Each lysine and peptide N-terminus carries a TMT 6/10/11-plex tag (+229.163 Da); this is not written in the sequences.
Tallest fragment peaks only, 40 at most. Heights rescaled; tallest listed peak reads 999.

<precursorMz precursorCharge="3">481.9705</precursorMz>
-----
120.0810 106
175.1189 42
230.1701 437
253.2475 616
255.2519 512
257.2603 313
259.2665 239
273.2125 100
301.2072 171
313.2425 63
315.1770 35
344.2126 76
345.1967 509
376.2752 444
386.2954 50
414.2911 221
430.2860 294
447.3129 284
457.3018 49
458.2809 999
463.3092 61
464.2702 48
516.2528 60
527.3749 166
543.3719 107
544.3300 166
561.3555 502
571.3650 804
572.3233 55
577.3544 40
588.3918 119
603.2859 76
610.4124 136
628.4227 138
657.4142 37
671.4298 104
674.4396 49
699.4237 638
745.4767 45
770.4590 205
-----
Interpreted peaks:
376.2752,y1 +K
447.3129,y2 +A
561.3555,y3 +N
674.4396,y4 +L
745.4767,y5 +A
345.1967,b1 +D
458.2809,b2 +I
571.3650,b3 +I
699.4237,b4 +Q
770.4590,b5 +A
544.3300,y3-NH3
657.4142,y4-NH3
430.2860,a2
543.3719,a3
671.4298,a4
230.1701,tag ion
Proposed peptide: DIIQALNAK 0.99
Elemental formula: C59[13C]8H116N14[15N]2O18
Monoisotopic mass: 1442.8863 Da
Error: +2.4 ppm
Backbone bonds with an ion: 8 of 8
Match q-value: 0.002
Source protein: Phospholipase D (KIW84_058313, A0A9D4X3I6)
Residues: 600-608
Order not shown by the fragments: none

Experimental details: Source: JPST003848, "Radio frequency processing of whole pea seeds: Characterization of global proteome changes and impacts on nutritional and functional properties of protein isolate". Sample organism: Lathyrus oleraceus subsp. oleraceus. Protein isolate from pea seeds, TMT labelling, fractionation into 8 fractions per plex, LC-MS/MS on Q Exactive. Conditions of this sample: material: seed protein isolate. Peptides were generated by digestion with trypsin. The instrument used was Q Exactive.